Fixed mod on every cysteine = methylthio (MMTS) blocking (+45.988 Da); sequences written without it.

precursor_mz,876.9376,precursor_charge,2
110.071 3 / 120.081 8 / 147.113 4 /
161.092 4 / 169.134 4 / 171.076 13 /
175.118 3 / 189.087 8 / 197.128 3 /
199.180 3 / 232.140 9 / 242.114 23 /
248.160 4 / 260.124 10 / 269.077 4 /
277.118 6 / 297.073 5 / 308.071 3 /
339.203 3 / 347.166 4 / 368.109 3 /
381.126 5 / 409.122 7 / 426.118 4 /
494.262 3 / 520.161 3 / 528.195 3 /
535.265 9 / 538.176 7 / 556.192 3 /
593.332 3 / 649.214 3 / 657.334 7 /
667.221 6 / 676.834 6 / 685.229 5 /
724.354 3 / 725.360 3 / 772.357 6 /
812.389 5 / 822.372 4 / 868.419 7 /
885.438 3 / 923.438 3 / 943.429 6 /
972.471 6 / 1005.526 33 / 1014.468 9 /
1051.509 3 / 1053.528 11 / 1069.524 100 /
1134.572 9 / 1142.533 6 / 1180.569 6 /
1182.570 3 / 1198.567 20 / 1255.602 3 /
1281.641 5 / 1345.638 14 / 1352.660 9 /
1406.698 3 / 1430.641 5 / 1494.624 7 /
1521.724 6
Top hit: ELASPLQAMSSYTAAGR, near certain
Monoisotopic mass: 1751.8512 Da
Precursor mass error: +5.4 ppm
Matched intensity: 15%
From protein: Neurolysin, mitochondrial (Nln, P42676)
Organism: Rattus norvegicus
Neutral mass: 1751.861 Da
Residues the ladder does not order: E1-S4, S11-A15
Matched peaks: 175.118 = y1 | 232.140 = y2 | 593.332 = b6-H2O | 676.834 = y13²⁺ | 725.360 = y7 | 812.389 = y8 | 868.419 = precursor-NH3²⁺ | 943.429 = y9 | 1014.468 = y10 | 1142.533 = y11 | 1255.602 = y12 | 1352.660 = y13 | 1521.724 = b15
Apparently also in the isolation window: TSACFEPSLDYM[Oxidation]VTK (2+), giving 147.113 = y1 | 189.087 = b2 | 248.160 = y2 | 260.124 = b3 | 409.122 = b4 | 494.262 = y4 | 556.192 = b5 | 685.229 = b6 | 772.357 = y6 | 885.438 = y7 | 972.471 = y8 | 1069.524 = y9 | 1198.567 = y10 | 1345.638 = y11 | 1494.624 = y12

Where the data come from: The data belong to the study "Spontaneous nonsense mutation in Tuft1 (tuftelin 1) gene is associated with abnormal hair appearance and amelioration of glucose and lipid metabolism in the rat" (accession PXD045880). The sample material stems from Rattus norvegicus. For digestion, trypsin was used. The instrument was Orbitrap Exploris 480, and the fragmentation method was HCD.